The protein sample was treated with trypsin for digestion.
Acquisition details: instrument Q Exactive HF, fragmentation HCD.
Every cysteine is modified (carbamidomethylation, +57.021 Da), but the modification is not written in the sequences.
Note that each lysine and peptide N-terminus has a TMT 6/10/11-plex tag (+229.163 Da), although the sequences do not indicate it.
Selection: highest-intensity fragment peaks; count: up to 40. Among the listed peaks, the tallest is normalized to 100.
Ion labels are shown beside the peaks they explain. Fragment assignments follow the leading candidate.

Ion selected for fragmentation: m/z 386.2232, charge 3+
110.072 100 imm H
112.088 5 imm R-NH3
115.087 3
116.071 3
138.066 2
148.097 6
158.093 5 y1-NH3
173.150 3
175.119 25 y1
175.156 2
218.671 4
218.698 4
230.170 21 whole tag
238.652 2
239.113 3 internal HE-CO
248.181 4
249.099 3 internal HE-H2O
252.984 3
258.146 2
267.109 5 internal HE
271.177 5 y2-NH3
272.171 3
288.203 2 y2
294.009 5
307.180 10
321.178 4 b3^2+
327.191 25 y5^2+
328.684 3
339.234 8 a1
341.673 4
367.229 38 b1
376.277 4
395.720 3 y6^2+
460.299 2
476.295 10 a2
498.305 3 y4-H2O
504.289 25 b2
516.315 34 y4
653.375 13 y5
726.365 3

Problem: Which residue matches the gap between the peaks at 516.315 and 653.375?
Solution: With a residue mass of 137.059, histidine (H) matches the gap of 137.060.

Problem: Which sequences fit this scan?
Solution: HHHEVLR, 99%

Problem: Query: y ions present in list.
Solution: y1, y2, y4, y5 and y6.

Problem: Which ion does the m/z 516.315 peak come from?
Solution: m/z 516.315, ion y4, the last 4 residues (EVLR), charge 1+.

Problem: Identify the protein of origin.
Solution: Nuclear receptor coactivator 2 (Ncoa2, Q9WUI9), residues 322 to 328.